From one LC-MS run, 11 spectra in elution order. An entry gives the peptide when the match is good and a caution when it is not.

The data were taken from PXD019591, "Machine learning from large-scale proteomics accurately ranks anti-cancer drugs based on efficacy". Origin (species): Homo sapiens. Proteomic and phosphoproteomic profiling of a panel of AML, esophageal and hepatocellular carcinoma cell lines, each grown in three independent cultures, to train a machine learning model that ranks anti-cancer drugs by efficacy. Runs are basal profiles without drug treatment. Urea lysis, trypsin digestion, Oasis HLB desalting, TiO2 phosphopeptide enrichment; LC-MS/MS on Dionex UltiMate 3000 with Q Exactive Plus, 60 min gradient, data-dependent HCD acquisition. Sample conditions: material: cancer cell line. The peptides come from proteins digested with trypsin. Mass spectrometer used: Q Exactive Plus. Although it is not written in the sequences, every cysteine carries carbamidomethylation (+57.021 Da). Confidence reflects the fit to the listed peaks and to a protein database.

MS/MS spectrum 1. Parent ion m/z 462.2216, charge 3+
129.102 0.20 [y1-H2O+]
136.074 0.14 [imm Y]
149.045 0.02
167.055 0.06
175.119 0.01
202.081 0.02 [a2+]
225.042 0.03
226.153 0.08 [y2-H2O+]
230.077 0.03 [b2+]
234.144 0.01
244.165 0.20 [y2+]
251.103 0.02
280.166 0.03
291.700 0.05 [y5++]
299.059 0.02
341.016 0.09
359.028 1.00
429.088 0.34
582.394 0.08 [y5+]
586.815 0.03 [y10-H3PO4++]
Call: NDYDKS(+79.97)PIKPK
Estimated confidence: 85%
Modifications: phosphorylation on S6
Source protein: FERM domain-containing protein 4A (FRMD4A, Q9P2Q2)
Residues: 599-609
Precursor neutral mass: 1383.643 Da

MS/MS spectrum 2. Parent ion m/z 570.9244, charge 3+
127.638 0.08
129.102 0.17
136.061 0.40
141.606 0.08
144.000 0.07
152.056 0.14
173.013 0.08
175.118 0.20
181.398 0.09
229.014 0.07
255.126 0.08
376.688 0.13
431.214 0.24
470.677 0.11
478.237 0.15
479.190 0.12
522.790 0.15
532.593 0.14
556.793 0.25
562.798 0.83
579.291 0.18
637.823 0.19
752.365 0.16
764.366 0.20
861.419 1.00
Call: no reliable match
Precursor neutral mass: 1709.751 Da

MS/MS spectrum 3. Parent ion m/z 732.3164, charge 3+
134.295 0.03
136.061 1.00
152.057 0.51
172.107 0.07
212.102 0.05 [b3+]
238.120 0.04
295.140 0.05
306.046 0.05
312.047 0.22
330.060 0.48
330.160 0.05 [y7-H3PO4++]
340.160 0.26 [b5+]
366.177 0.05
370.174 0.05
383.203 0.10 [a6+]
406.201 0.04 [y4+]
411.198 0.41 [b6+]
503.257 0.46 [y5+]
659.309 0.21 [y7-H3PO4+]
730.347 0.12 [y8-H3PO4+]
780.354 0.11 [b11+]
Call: GGPGAAPGGASPASSSSAASS(+79.97)PSSGR
Estimated confidence: 75%
Other candidates: GGPGAAPGGASPASSSSAAS(+79.97)SPSSGR - 15%
Same sequence; the site is what is uncertain.
Source protein: Krueppel-like factor 16 (KLF16, Q9BXK1)
Residues: 89-114
Precursor neutral mass: 2193.927 Da

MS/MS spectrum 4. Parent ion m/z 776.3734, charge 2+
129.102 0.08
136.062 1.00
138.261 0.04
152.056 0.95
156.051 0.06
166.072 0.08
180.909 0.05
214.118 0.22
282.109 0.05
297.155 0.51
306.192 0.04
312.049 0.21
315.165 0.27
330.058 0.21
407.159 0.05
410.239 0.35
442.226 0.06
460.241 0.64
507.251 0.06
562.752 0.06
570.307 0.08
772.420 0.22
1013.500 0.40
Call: no peptide assigned
Precursor neutral mass: 1550.732 Da

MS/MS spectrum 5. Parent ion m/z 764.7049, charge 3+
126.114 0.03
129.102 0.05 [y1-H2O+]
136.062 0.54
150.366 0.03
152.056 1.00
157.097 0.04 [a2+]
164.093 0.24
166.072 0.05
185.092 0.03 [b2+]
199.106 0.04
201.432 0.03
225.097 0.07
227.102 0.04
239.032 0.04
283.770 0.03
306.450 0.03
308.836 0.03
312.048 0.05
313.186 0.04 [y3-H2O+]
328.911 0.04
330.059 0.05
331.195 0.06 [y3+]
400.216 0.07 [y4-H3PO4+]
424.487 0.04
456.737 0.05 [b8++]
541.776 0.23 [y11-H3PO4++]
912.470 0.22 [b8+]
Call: SPEKIEEVLSPEGSPSKS(+79.97)PSK
Estimated confidence: 75%
Other candidates: SPEKIEEVLSPEGS(+79.97)PSKSPSK - 10%
Same sequence; the site is what is uncertain.
Precursor neutral mass: 2291.093 Da

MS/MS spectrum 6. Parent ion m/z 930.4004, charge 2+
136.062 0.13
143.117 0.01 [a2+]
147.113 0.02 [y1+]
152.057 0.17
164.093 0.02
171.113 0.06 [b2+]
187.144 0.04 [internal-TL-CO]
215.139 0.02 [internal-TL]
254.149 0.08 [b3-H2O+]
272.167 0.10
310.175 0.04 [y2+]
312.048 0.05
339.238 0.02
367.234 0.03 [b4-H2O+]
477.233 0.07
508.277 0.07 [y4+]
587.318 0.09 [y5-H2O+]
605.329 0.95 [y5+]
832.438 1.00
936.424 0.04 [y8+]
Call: VATLNS(+79.97)EEESDPPTYK
Estimated confidence: 40%
Other candidates: VAT(+79.97)LNSEEESDPPTYK - 40%; VATLNSEEES(+79.97)DPPTYK - 5%
Same sequence; the site is what is uncertain.
Source protein: Vigilin (HDLBP, Q00341)
Residues: 26-41
Precursor neutral mass: 1858.786 Da

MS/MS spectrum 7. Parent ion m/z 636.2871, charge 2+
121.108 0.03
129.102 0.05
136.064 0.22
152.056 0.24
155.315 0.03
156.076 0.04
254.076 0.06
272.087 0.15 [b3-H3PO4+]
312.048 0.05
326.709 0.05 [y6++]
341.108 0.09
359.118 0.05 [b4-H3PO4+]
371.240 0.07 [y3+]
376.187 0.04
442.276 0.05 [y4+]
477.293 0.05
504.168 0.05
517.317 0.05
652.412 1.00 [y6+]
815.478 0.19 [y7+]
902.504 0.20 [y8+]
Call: S(+79.97)SDSYPLAPVR
Estimated confidence: 50%
Other candidates: SS(+79.97)DSYPLAPVR - 45%
Same sequence; the site is what is uncertain.
Source protein: Rho GTPase-activating protein 29 (ARHGAP29, Q52LW3)
Residues: 1143-1153
Precursor neutral mass: 1270.560 Da

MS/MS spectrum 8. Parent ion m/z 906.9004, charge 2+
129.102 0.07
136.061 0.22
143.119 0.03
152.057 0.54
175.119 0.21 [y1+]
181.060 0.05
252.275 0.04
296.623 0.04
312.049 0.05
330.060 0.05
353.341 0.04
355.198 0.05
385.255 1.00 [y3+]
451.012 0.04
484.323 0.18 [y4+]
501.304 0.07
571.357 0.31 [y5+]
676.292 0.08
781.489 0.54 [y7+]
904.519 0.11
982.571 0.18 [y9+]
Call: S(+79.97)QSSSNCSNPISVPLR
Estimated confidence: 30%
Other candidates: SQSS(+79.97)SNCSNPISVPLR - 25%; SQSSS(+79.97)NCSNPISVPLR - 20%; SQS(+79.97)SSNCSNPISVPLR - 15%
Same sequence; the site is what is uncertain.
Source protein: Insulin receptor substrate 1 (IRS1, P35568)
Residues: 270-285
Precursor neutral mass: 1811.786 Da

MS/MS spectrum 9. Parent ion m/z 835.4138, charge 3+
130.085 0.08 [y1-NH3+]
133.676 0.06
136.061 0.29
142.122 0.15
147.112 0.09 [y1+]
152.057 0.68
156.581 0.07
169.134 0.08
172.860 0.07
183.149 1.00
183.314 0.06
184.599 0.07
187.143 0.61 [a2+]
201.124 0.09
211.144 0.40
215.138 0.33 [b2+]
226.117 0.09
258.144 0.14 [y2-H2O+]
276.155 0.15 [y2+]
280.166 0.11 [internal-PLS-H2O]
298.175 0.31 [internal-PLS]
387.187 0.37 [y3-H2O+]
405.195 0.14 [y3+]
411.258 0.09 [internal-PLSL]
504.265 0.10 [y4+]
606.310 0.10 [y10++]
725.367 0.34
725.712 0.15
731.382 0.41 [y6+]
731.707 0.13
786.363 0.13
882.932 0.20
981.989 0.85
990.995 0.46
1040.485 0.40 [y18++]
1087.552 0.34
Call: ITPLSLQTQGSS(+79.97)HETLNIVEEK
Estimated confidence: 30%
Other candidates: ITPLSLQTQGS(+79.97)SHETLNIVEEK - 20%; ITPLSLQTQGSSHET(+79.97)LNIVEEK - 20%; ITPLSLQT(+79.97)QGSSHETLNIVEEK - 15%
Same sequence; the site is what is uncertain.
Source protein: Band 4.1-like protein 2 (EPB41L2, O43491)
Residues: 672-693
Precursor neutral mass: 2503.220 Da

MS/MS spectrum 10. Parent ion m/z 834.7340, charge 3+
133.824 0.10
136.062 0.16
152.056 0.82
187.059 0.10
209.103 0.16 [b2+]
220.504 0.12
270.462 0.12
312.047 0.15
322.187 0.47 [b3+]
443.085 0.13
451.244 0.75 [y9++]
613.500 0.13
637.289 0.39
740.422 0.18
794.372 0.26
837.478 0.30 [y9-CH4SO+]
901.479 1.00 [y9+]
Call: AHLPLGQSNSCGS(+79.97)VLPPSLAAM(+15.99)AK
Estimated confidence: 30%
Other candidates: AHLPLGQS(+79.97)NSCGSVLPPSLAAM(+15.99)AK - 15%; AHLPLGQSNS(+79.97)CGSVLPPSLAAM(+15.99)AK - 15%
Same sequence; the site is what is uncertain.
Precursor neutral mass: 2501.180 Da

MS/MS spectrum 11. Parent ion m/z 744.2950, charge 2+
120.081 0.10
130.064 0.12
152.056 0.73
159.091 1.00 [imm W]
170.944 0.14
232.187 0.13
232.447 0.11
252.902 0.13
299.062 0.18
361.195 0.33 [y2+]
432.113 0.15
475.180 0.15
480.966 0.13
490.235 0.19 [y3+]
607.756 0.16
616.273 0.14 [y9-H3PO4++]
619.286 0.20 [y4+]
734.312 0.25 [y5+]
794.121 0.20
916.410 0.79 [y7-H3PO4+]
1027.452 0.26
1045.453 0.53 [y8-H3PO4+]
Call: ASWES(+79.97)LDEEWR
Estimated confidence: 99%
Modifications: phosphorylation on S5
Source protein: Cdc42 effector protein 1 (CDC42EP1, Q00587)
Residues: 349-359
Precursor neutral mass: 1486.575 Da